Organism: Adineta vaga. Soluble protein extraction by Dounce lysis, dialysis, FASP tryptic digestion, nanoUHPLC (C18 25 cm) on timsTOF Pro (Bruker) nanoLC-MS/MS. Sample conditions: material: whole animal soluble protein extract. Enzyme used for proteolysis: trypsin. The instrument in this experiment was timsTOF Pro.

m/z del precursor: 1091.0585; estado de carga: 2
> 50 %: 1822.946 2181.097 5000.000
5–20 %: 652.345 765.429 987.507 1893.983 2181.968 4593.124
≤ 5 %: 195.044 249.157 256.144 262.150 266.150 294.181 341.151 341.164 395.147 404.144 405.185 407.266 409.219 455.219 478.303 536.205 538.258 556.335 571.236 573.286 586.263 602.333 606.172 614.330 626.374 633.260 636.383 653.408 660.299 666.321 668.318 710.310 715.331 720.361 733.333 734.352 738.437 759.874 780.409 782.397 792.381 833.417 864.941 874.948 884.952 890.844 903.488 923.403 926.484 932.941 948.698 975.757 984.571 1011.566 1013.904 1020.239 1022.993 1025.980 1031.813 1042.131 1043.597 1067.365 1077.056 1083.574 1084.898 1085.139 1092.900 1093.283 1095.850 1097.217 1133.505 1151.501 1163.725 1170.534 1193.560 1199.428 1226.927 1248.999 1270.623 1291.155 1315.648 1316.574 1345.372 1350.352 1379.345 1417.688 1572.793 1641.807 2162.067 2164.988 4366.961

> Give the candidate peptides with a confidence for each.
WTAPPVIFVDEFIQEFSR
How sure: 99%

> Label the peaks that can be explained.
ion	m/z
y2+	262.150
internal APP	266.150
internal PPV	294.181
b3-H2O+	341.164
internal PPVI	407.266
y3+	409.219
y4+	538.258
b6+	652.345
y5+	666.321
b7+	765.429
y7+	926.484
b9+	1011.566
y9+	1170.534
y15+	1822.946
y16+	1893.983
parent+	2181.097